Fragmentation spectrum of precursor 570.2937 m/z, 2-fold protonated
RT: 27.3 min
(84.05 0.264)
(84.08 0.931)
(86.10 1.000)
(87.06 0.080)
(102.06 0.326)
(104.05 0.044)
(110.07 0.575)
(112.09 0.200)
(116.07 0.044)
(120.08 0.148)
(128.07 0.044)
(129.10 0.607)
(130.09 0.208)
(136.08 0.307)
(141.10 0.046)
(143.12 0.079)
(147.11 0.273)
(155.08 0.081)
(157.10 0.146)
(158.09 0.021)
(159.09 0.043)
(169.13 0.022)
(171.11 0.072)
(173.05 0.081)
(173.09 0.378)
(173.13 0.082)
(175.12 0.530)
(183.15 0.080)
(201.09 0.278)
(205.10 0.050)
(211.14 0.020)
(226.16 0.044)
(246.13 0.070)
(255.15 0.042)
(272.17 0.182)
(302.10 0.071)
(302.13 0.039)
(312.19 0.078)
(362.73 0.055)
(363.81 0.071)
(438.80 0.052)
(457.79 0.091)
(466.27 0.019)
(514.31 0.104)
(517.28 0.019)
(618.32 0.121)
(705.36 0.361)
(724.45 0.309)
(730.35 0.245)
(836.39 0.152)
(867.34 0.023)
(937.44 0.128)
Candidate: DGENPLKNPR - confident, 99%
Modified residues: none
Chemical formula: C47H78N16O17
Calculated monoisotopic mass: 1138.5731 Da
Matched intensity: 45%
Order not fixed by the main ion series: D1-G2, P5-L6, K7-N8
Ion assignments: {"immonium E-H2O": 84.05, "immonium K-NH3": 84.08, "immonium L/I": 86.10, "immonium N": 87.06, "immonium E": 102.06, "immonium R-NH3": 112.09, "y1-NH3": 158.09, "b2": 173.05, "y1": 175.12, "y2-NH3": 255.15, "y2": 272.17, "b3": 302.10, "y6++": 362.73, "y4": 514.31, "y6": 724.45}
Probably mixed in: AETMSTNVER/2 at m/z 569.27, with b2 201.09, b3 302.13, y5 618.32, y7 836.39, y8 937.44

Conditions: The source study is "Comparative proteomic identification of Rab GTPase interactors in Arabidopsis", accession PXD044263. The sample analysed here came from Arabidopsis thaliana. Conditions of this sample: strain: Col-0; material: roots; treatment: naphthyl acetic acid; dose: 5 µM; time: 3 days after treatment (17 days growth); medium: 0.3x Murashige and Skoog, 1% sucrose, liquid; extract: anti-GFP co-immunoprecipitation of crosslinked microsomes. Proteins were subjected to digestion with trypsin. Mass spectrometer used: Q Exactive.